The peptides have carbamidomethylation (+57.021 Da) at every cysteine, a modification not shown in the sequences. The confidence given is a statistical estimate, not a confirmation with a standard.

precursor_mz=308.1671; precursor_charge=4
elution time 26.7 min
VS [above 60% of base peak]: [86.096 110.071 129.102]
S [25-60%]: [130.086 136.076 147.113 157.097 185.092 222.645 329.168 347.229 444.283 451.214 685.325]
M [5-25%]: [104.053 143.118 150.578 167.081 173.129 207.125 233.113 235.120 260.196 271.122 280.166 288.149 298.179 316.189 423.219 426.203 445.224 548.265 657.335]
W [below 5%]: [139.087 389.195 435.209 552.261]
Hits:
- TMRYPHPSIK (very strong)
Mods: none
Calculated mass: 1228.6387 Da
Backbone bonds with an ion: 6 of 9
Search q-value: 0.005
Protein: 40S ribosomal protein S4 (TgIb.0120c, A0ABF7PGW4)
Protein positions: 146-155
Peak assignments:
86.10,Imm-L/I
104.05,Imm-M
110.07,Imm-H
129.10,y1-H2O
130.09,y1-NH3
136.08,Imm-Y
147.11,y1
157.10,PS-CO internal
167.08,PS-H2O internal
185.09,PS internal
207.13,PH-CO internal
222.65,y4^2
235.12,PH internal
260.20,y2
280.17,PSI-H2O internal
288.15,MR internal
298.18,PSI internal
347.23,y3
389.20,b3
444.28,y4
451.21,MRY internal
548.27,MRYP internal
552.26,b4

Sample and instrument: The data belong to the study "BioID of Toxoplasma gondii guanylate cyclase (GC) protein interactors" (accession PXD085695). Derived from Toxoplasma gondii RH. Proteolytic enzyme: trypsin. The peptides were measured on Q Exactive.